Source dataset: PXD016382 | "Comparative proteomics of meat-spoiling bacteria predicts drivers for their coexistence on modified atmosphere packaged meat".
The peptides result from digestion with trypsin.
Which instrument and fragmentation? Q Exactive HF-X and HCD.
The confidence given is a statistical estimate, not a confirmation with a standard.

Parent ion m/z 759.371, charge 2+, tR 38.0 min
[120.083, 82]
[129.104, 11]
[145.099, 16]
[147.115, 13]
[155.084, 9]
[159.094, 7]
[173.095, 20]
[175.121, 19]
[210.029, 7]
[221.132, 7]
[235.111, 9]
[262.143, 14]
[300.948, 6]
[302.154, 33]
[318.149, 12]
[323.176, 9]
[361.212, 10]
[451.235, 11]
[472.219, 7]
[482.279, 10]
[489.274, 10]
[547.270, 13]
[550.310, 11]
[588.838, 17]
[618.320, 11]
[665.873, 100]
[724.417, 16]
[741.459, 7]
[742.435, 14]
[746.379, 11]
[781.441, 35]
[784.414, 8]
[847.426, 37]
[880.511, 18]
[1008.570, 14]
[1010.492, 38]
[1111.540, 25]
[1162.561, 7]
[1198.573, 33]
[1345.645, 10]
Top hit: ATFSTYTQEQVDK 99%
Modifications: none
Molecular formula: C66H100N16O25
Calculated mass: 1516.7046 Da
Explained intensity: 54%
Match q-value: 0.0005
Source protein: Aldehyde-alcohol dehydrogenase (adhE, A0ABS7V234)
Location: 42-54
Measured neutral mass: 1516.727 Da
Cleavage: one end was not made by the enzyme
Order taken from the database: A1-T2
Assigned peaks: 147.115 (y1) | 262.143 (y2) | 361.212 (y3) | 489.274 (y4) | 618.320 (y5) | 746.379 (y6) | 847.426 (y7) | 1010.492 (y8) | 1111.540 (y9) | 1198.573 (y10) | 1345.645 (y11) | 173.095 (b2) | 129.104 (y1-H2O) | 547.270 (y9-H2O^2+) | 155.084 (b2-H2O) | 302.154 (b3-H2O) | 145.099 (a2) | 235.111 (internal-FS) | 120.083 (imm(F))